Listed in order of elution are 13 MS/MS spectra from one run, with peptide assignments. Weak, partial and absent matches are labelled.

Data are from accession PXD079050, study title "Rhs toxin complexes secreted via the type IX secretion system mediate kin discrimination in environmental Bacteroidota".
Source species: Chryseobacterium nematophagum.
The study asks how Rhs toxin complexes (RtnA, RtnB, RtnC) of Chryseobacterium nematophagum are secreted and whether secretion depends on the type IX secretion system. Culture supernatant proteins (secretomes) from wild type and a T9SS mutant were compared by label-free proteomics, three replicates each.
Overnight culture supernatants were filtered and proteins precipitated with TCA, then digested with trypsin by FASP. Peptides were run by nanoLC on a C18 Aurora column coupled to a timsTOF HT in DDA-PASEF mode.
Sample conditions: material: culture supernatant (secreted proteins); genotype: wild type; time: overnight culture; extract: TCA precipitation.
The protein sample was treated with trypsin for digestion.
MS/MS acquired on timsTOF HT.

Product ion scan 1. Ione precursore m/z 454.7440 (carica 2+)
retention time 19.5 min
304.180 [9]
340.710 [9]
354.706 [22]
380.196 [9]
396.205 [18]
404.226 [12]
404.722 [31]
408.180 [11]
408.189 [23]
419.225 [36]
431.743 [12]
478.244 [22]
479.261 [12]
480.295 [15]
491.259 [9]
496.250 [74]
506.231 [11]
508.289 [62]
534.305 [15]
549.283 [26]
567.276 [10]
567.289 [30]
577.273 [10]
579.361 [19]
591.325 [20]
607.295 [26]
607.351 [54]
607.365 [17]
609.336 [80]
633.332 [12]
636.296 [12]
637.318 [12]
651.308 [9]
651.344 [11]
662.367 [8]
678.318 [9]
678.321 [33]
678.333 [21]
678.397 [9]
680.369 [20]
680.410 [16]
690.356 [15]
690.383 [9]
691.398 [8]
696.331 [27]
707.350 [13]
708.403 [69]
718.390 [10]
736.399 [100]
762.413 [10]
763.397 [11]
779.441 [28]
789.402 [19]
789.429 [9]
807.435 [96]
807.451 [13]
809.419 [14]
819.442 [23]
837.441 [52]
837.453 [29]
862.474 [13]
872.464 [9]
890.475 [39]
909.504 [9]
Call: unknown

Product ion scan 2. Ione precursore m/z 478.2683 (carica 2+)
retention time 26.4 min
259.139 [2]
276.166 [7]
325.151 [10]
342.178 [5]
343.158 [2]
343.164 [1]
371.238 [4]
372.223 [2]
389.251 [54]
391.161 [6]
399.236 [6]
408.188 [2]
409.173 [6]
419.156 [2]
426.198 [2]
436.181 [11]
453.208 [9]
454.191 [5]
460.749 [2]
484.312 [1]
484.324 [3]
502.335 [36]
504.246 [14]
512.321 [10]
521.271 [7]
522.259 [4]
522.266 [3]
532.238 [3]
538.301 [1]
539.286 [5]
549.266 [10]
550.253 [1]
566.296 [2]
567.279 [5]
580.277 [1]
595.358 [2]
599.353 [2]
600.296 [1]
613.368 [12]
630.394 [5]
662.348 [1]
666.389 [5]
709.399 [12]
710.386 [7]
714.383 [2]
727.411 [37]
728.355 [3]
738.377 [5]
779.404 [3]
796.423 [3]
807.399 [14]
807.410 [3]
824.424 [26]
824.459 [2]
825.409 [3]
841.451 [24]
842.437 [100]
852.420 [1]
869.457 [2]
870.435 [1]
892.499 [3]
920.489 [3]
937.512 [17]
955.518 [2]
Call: no confident match

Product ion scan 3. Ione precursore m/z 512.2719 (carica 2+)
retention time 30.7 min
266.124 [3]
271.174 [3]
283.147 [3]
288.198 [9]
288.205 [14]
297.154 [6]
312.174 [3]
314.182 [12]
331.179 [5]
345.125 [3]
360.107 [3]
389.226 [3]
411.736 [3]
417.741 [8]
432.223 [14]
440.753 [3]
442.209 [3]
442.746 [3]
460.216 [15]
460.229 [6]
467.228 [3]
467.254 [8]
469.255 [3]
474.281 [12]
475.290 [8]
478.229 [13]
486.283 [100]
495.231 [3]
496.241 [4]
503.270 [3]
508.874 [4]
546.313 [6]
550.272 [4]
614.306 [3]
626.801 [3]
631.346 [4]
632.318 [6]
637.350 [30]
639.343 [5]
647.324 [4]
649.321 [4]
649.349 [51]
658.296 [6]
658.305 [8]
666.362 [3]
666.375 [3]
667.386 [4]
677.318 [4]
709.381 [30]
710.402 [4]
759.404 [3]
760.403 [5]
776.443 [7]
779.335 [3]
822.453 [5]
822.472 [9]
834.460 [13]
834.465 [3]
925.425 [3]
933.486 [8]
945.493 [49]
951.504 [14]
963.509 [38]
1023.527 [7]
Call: no reliable match

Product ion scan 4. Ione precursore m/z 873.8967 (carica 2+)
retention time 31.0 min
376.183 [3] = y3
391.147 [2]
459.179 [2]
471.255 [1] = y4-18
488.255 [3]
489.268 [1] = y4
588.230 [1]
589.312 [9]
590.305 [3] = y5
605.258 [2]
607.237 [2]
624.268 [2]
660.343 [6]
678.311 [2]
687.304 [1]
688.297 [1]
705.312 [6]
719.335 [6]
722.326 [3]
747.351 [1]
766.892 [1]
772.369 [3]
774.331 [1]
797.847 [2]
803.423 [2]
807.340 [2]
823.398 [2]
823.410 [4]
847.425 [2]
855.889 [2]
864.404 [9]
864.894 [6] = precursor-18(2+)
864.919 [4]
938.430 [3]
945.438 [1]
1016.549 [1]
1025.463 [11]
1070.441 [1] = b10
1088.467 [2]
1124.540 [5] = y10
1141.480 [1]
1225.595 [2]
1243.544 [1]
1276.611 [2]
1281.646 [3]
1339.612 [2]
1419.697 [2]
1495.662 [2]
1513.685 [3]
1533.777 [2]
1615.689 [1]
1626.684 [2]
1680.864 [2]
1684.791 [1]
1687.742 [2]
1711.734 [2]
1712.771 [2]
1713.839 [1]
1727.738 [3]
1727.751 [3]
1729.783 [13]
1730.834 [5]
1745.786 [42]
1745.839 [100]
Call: GFALSM[Oxidation]DANFSTLDNK
Probability correct: 0.45
Other possibilities: other (0.55)

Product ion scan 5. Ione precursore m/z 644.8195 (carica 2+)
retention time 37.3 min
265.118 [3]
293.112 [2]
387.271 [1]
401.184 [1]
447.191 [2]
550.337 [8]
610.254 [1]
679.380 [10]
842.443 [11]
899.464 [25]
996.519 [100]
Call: unassigned

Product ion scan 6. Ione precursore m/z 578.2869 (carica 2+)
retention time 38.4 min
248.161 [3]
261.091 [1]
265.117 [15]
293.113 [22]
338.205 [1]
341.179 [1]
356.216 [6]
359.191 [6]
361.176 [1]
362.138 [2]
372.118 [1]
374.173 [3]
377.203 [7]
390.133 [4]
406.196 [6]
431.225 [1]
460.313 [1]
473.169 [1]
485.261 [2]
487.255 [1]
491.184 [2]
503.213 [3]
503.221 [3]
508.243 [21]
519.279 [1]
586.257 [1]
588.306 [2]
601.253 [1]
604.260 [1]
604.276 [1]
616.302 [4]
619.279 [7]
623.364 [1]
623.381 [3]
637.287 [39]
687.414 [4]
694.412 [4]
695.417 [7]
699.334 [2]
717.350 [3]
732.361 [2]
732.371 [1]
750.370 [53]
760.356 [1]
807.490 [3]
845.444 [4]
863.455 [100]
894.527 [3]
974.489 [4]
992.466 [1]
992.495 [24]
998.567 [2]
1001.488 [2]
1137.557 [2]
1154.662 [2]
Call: no reliable match

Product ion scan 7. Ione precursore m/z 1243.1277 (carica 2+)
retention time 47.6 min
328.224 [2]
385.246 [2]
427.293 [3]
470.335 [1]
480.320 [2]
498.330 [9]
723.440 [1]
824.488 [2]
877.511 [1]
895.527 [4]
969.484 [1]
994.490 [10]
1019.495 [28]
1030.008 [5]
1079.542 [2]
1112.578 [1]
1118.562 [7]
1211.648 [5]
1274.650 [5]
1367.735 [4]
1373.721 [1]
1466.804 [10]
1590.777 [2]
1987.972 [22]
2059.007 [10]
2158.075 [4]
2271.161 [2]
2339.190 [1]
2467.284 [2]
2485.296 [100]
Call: unidentified
Several fragments fit a peptide of similar m/z: TLIVAPQTAGC[Carbamidomethyl]VGVVPM[Oxidation]QC[Carbamidomethyl]LQVK, charge 2, m/z 1243.13; its peaks: 328.224 (b3); 427.293 (b4); 498.330 (b5); 723.440 (b7); 824.488 (b8); 895.527 (b9); 1019.495 (y8); 1112.578 (b11); 1118.562 (y9); 1211.648 (b12); 1367.735 (b14); 1373.721 (y12); 1466.804 (b15); 1590.777 (y14); 1987.972 (y18); 2059.007 (y19); 2158.075 (y20); 2271.161 (y21); 2339.190 (b22)

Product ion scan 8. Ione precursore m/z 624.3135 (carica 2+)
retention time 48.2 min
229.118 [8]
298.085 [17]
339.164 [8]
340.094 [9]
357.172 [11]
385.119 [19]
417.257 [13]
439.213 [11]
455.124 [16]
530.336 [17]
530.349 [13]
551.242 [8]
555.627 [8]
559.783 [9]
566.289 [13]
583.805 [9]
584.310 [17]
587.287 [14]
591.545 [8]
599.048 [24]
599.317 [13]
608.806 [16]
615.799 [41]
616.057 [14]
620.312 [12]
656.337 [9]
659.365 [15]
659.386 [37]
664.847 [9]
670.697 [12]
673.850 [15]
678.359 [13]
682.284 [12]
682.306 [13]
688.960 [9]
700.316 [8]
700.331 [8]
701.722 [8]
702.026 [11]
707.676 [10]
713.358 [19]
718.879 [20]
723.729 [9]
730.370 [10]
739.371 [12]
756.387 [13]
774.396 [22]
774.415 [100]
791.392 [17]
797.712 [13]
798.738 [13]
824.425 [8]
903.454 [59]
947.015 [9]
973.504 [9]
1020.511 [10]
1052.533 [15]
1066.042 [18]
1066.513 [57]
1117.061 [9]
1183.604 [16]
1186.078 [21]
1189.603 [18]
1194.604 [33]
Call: unknown

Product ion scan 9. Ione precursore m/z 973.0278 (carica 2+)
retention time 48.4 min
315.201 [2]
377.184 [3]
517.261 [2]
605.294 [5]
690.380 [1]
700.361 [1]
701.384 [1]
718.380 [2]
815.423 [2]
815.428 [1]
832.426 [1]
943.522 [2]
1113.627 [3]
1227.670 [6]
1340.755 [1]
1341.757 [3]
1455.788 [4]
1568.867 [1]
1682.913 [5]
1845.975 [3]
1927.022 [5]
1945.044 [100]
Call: unassigned

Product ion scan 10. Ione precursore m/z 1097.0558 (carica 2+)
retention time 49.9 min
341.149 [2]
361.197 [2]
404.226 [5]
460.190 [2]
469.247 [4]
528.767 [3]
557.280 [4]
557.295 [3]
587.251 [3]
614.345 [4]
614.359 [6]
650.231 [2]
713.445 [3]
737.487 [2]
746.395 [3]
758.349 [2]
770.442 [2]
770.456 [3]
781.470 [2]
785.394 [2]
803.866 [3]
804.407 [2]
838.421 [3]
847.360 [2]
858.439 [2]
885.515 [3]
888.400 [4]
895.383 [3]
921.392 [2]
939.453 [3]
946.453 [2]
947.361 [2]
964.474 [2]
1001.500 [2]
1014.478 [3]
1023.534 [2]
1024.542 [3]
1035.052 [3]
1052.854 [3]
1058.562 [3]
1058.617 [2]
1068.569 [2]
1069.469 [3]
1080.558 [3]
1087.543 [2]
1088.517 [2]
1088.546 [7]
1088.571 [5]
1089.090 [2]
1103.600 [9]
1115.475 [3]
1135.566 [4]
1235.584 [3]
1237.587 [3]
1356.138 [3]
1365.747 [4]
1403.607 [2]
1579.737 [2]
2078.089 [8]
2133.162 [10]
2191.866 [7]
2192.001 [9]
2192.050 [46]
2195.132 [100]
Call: no reliable match

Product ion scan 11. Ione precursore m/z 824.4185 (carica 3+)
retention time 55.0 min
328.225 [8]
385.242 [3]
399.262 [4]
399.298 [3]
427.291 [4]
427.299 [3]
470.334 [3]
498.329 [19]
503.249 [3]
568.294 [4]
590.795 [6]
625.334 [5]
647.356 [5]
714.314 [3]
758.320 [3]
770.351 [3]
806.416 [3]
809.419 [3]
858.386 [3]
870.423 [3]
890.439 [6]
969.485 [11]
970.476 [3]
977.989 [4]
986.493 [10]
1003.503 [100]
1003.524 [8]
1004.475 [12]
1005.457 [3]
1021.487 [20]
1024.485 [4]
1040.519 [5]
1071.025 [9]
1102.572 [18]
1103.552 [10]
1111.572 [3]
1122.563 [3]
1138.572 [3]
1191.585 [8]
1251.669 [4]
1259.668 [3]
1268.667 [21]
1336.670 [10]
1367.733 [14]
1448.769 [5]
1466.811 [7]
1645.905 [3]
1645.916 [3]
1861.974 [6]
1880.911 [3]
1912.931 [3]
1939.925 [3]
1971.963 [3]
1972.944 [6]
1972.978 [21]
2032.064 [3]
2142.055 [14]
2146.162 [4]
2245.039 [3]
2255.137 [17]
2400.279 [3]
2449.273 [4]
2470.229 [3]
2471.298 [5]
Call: not identified
Several fragments fit a peptide of similar m/z: TLIVAPQTAGC[Carbamidomethyl]VGVVPMQC[Carbamidomethyl]LQVK, charge 3, m/z 823.76; its peaks: 328.225 (b3); 427.291 (b4); 498.329 (b5); 647.356 (y5); 1003.503 (y8); 1102.572 (y9); 1268.667 (b13); 1367.733 (b14); 1466.811 (b15)

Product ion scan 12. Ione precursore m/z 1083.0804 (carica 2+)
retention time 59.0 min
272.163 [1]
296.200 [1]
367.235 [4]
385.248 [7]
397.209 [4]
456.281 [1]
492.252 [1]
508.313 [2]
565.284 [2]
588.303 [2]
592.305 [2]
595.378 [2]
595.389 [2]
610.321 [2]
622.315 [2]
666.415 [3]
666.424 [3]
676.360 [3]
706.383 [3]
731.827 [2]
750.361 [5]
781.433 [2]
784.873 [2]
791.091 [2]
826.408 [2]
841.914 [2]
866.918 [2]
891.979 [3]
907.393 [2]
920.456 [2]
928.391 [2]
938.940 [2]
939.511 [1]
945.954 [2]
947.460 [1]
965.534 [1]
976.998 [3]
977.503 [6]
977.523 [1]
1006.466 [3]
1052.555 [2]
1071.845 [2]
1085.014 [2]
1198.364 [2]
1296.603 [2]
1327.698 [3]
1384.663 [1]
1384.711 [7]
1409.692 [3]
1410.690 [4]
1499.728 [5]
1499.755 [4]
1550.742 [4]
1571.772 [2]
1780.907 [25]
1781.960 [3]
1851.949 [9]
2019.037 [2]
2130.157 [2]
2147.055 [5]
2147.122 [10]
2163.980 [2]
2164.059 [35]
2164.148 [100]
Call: no confident match

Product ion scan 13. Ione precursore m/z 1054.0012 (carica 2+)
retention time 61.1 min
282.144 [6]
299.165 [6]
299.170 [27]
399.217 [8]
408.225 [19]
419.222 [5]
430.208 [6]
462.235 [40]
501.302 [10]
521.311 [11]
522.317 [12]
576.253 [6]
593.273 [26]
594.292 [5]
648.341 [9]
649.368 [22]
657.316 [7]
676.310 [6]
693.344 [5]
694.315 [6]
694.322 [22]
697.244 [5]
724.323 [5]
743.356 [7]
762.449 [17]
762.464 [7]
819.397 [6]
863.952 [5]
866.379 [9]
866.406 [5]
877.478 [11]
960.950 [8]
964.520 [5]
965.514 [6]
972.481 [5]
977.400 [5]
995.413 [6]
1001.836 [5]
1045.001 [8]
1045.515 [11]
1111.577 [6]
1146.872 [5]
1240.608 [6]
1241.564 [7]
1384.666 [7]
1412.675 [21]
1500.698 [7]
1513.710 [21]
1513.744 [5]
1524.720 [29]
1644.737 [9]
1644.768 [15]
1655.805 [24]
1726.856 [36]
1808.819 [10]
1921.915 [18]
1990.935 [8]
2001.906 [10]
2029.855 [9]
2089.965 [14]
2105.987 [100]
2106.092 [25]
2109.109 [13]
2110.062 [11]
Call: no reliable match
Several fragments fit a peptide of similar m/z: NALYMTGDEFSDLGALFNK, charge 2, m/z 1053.50; its peaks: 299.170 (b3); 408.225 (y3); 462.235 (b4); 521.311 (y4); 593.273 (b5); 649.368 (y6); 694.322 (b6); 762.449 (y7); 877.478 (y8); 995.413 (b9); 1111.577 (y10); 1412.675 (y13); 1513.710 (y14); 1644.768 (y15)